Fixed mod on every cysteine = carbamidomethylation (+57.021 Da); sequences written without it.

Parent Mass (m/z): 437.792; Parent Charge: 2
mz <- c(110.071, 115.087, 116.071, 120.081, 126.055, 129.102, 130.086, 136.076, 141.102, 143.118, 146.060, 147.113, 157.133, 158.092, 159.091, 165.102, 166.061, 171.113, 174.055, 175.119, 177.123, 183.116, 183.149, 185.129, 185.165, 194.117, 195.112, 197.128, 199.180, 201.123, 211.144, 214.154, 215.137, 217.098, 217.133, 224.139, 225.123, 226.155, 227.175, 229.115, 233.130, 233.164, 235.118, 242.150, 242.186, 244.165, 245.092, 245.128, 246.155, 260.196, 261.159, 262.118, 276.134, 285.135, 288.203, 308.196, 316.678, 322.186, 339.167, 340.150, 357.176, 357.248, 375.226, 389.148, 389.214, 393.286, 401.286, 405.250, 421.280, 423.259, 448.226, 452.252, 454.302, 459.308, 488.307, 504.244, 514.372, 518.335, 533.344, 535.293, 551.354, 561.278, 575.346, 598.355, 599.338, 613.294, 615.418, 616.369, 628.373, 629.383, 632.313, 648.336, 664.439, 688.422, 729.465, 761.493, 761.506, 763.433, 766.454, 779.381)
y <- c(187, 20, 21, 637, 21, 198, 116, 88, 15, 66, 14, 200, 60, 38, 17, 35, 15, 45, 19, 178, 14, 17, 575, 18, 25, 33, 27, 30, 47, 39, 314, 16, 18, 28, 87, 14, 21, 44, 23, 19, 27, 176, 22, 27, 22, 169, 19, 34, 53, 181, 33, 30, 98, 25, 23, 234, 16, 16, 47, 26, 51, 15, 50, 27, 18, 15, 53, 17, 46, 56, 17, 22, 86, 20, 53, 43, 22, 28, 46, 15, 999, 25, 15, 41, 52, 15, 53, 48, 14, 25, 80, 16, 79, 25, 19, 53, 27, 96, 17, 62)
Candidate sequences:
  LPLPPLPK | 99%
PTMs: none | Elemental formula: C44H75N9O9 | Intensity explained: 45% | Bond coverage: 7 of 7 | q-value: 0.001 | Precursor neutral mass: 873.569 Da
Ion assignments: y1 at 147.113; y2 at 244.165; y3 at 357.248; y4 at 454.302; y5 at 551.354; y6 at 664.439; y7 at 761.493; b2 at 211.144; b4 at 421.280; b5 at 518.335; y1-H2O at 129.102; y1-NH3 at 130.086; y2-H2O at 226.155; a2 at 183.149; a4 at 393.286; internal PLP at 308.196; internal PLPP at 405.250

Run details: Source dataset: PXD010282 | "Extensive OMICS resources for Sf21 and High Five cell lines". The study covers Spodoptera frugiperda and Trichoplusia ni. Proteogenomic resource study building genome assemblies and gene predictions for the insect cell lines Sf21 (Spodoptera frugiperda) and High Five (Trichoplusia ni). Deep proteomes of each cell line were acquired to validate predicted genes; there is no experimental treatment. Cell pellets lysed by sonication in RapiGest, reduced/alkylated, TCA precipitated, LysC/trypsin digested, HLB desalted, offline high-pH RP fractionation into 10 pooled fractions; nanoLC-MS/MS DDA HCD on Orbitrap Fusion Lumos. Sample details: strain: Sf21; material: cells; extract: tryptic peptides, high pH reversed-phase prefractionated; method: MaxQuant Andromeda peak list, HCD FTMS. For digestion, trypsin was used. The software merged each recognised isotope cluster into one peak at charge 1.